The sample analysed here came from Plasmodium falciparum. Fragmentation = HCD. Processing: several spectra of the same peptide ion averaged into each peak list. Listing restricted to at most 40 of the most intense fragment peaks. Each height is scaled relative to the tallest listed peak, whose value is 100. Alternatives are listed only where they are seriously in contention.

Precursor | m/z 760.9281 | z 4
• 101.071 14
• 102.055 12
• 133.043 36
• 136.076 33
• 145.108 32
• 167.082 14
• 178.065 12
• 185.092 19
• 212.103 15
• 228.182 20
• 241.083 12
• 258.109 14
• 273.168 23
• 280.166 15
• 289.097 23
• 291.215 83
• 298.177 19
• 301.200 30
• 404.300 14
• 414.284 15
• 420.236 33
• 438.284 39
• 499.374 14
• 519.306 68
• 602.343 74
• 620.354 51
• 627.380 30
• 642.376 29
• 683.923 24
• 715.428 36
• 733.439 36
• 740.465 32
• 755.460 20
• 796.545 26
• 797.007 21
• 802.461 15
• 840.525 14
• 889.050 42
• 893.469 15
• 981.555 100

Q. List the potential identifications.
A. (+144.10)-QFVTLC(+57.02)QENPSILLK(+144.10)PELGFFK(+144.10)
Match confidence: 99%

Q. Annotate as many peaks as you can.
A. immonium Q = 101.071 | immonium E = 102.055 | immonium C(cam) = 133.043 | intact tag = 145.108 | internal-PS-H2O = 167.082 | internal-PS = 185.092 | internal-NP = 212.103 | internal-QE = 258.109 | b1 = 273.168 | internal-PSI-H2O = 280.166 | internal-C(+57.02)Q = 289.097 | y1 = 291.215 | internal-PSI = 298.177 | b2 = 420.236 | y2 = 438.284 | internal-LLK(+144.10) = 499.374 | b3 = 519.306 | b4-H2O = 602.343 | b4 = 620.354 | y8++ = 627.380 | y4 = 642.376 | y9++ = 683.923 | b5-H2O = 715.428 | b5 = 733.439 | y10++ = 740.465 | y5 = 755.460 | internal-PSILLK(+144.10) = 796.545 | y11++ = 797.007 | y12++ = 840.525 | y13++ = 889.050 | b6 = 893.469 | y7 = 981.555

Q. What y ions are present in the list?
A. y1, y2, y4, y5, y7, y8, y9, y10, y11, y12 and y13.